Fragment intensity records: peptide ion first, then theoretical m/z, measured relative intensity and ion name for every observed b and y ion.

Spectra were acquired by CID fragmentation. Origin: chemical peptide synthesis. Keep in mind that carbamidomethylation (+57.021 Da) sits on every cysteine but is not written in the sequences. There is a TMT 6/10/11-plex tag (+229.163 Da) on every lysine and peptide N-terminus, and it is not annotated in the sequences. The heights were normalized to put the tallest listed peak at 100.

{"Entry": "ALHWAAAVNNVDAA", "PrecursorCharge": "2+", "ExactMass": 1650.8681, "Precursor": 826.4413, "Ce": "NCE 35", "peak_list": [[301.207, 2, "b1"], [414.291, 2, "b2"], [475.774, 13, "b7 2+"], [489.230, 1, "y5"], [525.308, 4, "b8 2+"], [551.350, 7, "b3"], [582.330, 13, "b9 2+"], [603.273, 8, "y6"], [619.799, 3, "y12 2+"], [639.351, 37, "b10 2+"], [676.341, 25, "y13 2+"], [688.885, 53, "b11 2+"], [702.342, 4, "y7"], [737.430, 31, "b4"], [746.399, 87, "b12 2+"], [773.379, 22, "y8"], [781.917, 100, "b13 2+"], [808.467, 42, "b5"], [844.416, 4, "y9"], [879.504, 12, "b6"], [915.453, 2, "y10"], [950.541, 11, "b7"], [1049.609, 25, "b8"], [1101.532, 3, "y11"], [1163.652, 3, "b9"], [1238.591, 1, "y12"], [1351.675, 3, "y13"]]}

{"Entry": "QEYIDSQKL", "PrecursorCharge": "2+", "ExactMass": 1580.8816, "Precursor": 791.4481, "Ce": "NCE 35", "peak_list": [[358.229, 12, "b1"], [487.271, 25, "b2"], [489.360, 9, "y2"], [617.418, 4, "y3"], [650.335, 21, "b3"], [704.450, 100, "y4"], [725.901, 46, "b8 2+"], [763.419, 15, "b4"], [819.477, 21, "y5"], [878.446, 93, "b5"], [932.561, 15, "y6"], [965.478, 4, "b6"], [1093.536, 7, "b7"], [1095.625, 25, "y7"], [1224.667, 16, "y8"]]}

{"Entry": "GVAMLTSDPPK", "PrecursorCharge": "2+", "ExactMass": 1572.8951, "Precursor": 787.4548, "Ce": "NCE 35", "peak_list": [[376.276, 29, "y1"], [386.260, 2, "b2"], [457.297, 2, "b3"], [473.328, 4, "y2"], [570.381, 88, "y3"], [588.338, 3, "b4"], [701.422, 4, "b5"], [802.469, 2, "b6"], [873.488, 1, "y6"], [889.501, 1, "b7"], [986.572, 3, "y7"], [1004.528, 100, "b8"]]}

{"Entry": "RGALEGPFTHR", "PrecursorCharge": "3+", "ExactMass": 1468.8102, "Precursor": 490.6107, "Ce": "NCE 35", "peak_list": [[156.593, 3, "y2 2+"], [175.119, 51, "y1"], [193.639, 2, "b1 2+"], [207.116, 3, "y3 2+"], [222.150, 7, "b2 2+"], [257.669, 12, "b3 2+"], [280.651, 5, "y4 2+"], [312.178, 12, "y2"], [314.211, 14, "b4 2+"], [329.177, 20, "y5 2+"], [357.688, 41, "y6 2+"], [378.732, 97, "b5 2+"], [386.271, 10, "b1"], [407.243, 27, "b6 2+"], [413.226, 39, "y3"], [422.209, 12, "y7 2+"], [443.293, 12, "b2"], [455.769, 36, "b7 2+"], [478.751, 63, "y8 2+"], [514.330, 8, "b3"], [529.303, 34, "b8 2+"], [542.780, 7, "y10 2+"], [560.294, 27, "y4"], [579.827, 47, "b9 2+"], [627.414, 15, "b4"], [648.357, 100, "b10 2+"], [657.347, 95, "y5"], [714.368, 54, "y6"], [756.457, 17, "b5"], [813.478, 7, "b6"], [843.411, 8, "y7"], [1057.599, 2, "b8"], [1158.647, 8, "b9"]]}

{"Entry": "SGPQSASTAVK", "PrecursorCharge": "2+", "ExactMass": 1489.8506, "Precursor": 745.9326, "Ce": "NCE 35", "peak_list": [[317.202, 21, "b1"], [367.734, 2, "y5 2+"], [374.224, 21, "b2"], [376.276, 100, "y1"], [403.253, 2, "y6 2+"], [446.769, 4, "y7 2+"], [471.276, 6, "b3"], [475.344, 46, "y2"], [546.381, 29, "y3"], [559.324, 3, "y9 2+"], [599.335, 37, "b4"], [647.429, 29, "y4"], [686.367, 44, "b5"], [734.461, 58, "y5"], [757.404, 23, "b6"], [805.498, 36, "y6"], [844.436, 26, "b7"], [892.530, 44, "y7"], [945.484, 31, "b8"], [1016.521, 49, "b9"], [1020.589, 6, "y8"], [1115.589, 75, "b10"], [1117.641, 36, "y9"], [1174.663, 45, "y10"]]}

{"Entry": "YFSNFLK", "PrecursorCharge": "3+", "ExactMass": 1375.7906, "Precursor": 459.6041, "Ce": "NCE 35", "peak_list": [[188.642, 3, "y1 2+"], [245.184, 2, "y2 2+"], [318.718, 12, "y3 2+"], [375.739, 13, "y4 2+"], [376.276, 100, "y1"], [393.234, 2, "b1"], [419.255, 10, "y5 2+"], [489.360, 89, "y2"], [492.789, 58, "y6 2+"], [540.302, 10, "b2"], [627.334, 6, "b3"], [636.428, 8, "y3"], [741.377, 6, "b4"]]}

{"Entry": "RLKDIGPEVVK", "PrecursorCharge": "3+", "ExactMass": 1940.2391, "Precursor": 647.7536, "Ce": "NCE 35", "peak_list": [[376.276, 18, "y1"], [386.271, 3, "b1"], [400.758, 2, "y5 2+"], [429.268, 5, "y6 2+"], [475.344, 10, "y2"], [486.324, 100, "b4 2+"], [499.355, 1, "b2"], [543.324, 11, "y8 2+"], [571.377, 13, "b6 2+"], [574.413, 12, "y3"], [619.903, 9, "b7 2+"], [684.424, 19, "b8 2+"], [703.455, 3, "y4"], [721.953, 1, "y9 2+"], [733.958, 6, "b9 2+"], [778.495, 7, "y10 2+"], [783.493, 10, "b10 2+"], [800.508, 6, "y5"], [856.613, 13, "b3"], [857.529, 13, "y6"], [970.613, 40, "y7"], [971.640, 22, "b4"], [1085.640, 2, "y8"], [1141.746, 3, "b6"]]}

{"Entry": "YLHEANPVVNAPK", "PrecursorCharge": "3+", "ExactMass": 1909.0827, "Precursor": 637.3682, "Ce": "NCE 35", "peak_list": [[376.276, 2, "y1"], [386.713, 2, "b4 2+"], [422.232, 3, "b5 2+"], [473.328, 63, "y2"], [477.303, 12, "y7 2+"], [479.253, 19, "b6 2+"], [527.780, 14, "b7 2+"], [534.324, 1, "y8 2+"], [544.366, 9, "y3"], [577.314, 49, "b8 2+"], [626.848, 41, "b9 2+"], [658.409, 30, "y4"], [683.869, 28, "b10 2+"], [719.388, 100, "b11 2+"], [757.477, 19, "y5"], [759.435, 1, "y12 2+"], [843.456, 3, "b5"], [953.598, 3, "y7"], [957.499, 10, "b6"]]}

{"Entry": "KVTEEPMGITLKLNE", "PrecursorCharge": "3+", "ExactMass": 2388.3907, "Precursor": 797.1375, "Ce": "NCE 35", "peak_list": [[294.218, 2, "b1 2+"], [343.752, 4, "b2 2+"], [375.187, 2, "y3"], [394.276, 5, "b3 2+"], [458.797, 33, "b4 2+"], [473.792, 1, "y6 2+"], [523.318, 60, "b5 2+"], [530.334, 1, "y7 2+"], [558.845, 2, "y8 2+"], [571.845, 48, "b6 2+"], [587.428, 9, "b1"], [624.365, 4, "y9 2+"], [637.365, 35, "b7 2+"], [665.876, 100, "b8 2+"], [672.892, 79, "y10 2+"], [686.497, 5, "b2"], [722.418, 59, "b9 2+"], [732.445, 35, "y4"], [772.942, 16, "b10 2+"], [787.544, 5, "b3"], [829.484, 9, "b11 2+"], [845.529, 22, "y5"], [901.992, 1, "y14 2+"], [916.587, 12, "b4"], [946.577, 55, "y6"], [1008.113, 16, "b12 2+"], [1045.629, 40, "b5"], [1059.661, 9, "y7"], [1064.655, 3, "b13 2+"], [1116.683, 49, "y8"], [1121.676, 1, "b14 2+"], [1247.723, 5, "y9"], [1273.723, 4, "b7"], [1330.744, 4, "b8"], [1344.776, 22, "y10"], [1443.828, 3, "b9"], [1473.818, 3, "y11"]]}

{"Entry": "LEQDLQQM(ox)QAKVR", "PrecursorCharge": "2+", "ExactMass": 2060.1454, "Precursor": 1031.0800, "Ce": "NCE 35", "peak_list": [[472.297, 20, "b2"], [715.382, 100, "b4"], [828.466, 20, "b5"], [944.024, 20, "b12 2+"], [956.525, 60, "b6"], [977.576, 20, "y6"], [1346.778, 40, "y9"]]}